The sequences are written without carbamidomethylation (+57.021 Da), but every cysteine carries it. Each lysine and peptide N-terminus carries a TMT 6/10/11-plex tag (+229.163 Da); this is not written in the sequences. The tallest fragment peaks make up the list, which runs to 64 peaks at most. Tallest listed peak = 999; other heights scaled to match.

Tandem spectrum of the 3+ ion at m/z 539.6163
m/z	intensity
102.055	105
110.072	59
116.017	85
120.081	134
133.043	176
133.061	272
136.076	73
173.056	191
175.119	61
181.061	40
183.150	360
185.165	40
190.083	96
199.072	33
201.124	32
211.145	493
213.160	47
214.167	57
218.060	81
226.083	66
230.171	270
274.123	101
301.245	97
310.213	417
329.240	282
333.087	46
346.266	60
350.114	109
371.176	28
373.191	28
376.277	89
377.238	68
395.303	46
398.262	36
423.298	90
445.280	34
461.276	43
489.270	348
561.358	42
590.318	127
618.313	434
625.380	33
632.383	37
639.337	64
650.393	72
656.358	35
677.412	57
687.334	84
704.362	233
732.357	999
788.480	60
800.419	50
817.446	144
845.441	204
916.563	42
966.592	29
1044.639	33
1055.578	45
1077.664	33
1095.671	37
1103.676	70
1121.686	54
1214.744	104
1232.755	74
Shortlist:
* VCENIPIVLCGN, 0.99
PTMs: only the fixed ones | Molecular formula: C66[13C]4H118N17[15N]O21S2 | Mass error: +0.4 ppm | Bond coverage: 9 of 11 | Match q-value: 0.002 | From protein: GTP-binding nuclear protein Ran (RAN, P62826) | Order not fixed by the main ion series: P6-I7, V8-L9
What each peak is:
102.055	105	E immonium
110.072	59	n/a
116.017	85	n/a
120.081	134	n/a
133.043	176	C(cam) immonium
133.061	272	y_1
136.076	73	n/a
173.056	191	y_2-17
175.119	61	n/a
181.061	40	n/a
183.150	360	int(IP-28)
185.165	40	int(IV-28)
190.083	96	y_2
199.072	33	n/a
201.124	32	n/a
211.145	493	int(IP)
213.160	47	int(IV)
214.167	57	n/a
218.060	81	int(CG)
226.083	66	n/a
230.171	270	intact tag
274.123	101	int(LC)
301.245	97	a_1
310.213	417	int(PIV)
329.240	282	b_1
333.087	46	y_3-17
346.266	60	n/a
350.114	109	y_3
371.176	28	n/a
373.191	28	int(VLC)
376.277	89	n/a
377.238	68	n/a
395.303	46	n/a
398.262	36	n/a
423.298	90	int(IPIV)
445.280	34	n/a
461.276	43	a_2
489.270	348	b_2
561.358	42	n/a
590.318	127	a_3
618.313	434	b_3
625.380	33	n/a
632.383	37	n/a
639.337	64	n/a
650.393	72	n/a
656.358	35	n/a
677.412	57	n/a
687.334	84	n/a
704.362	233	a_4
732.357	999	b_4
788.480	60	n/a
800.419	50	n/a
817.446	144	a_5
845.441	204	b_5
916.563	42	n/a
966.592	29	n/a
1044.639	33	n/a
1055.578	45	b_7
1077.664	33	n/a
1095.671	37	n/a
1103.676	70	n/a
1121.686	54	n/a
1214.744	104	n/a
1232.755	74	n/a

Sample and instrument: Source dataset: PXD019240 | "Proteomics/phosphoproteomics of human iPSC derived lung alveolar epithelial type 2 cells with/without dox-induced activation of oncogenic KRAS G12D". Origin (species): Homo sapiens. Sample details: strain: iPSC line with NKX2-1 GFP and SFTPC tdTomato reporters; material: iPSC-derived alveolar epithelial type 2 cells; genotype: doxycycline-inducible KRAS G12D in AAVS1; extract: whole proteome; tmt mix: doxycycline vs vehicle. The proteins had been digested by trypsin. MS/MS acquired on Q Exactive HF-X. Peaks come from MaxQuant's processed lists, in which most multiply charged fragments are given as 1+.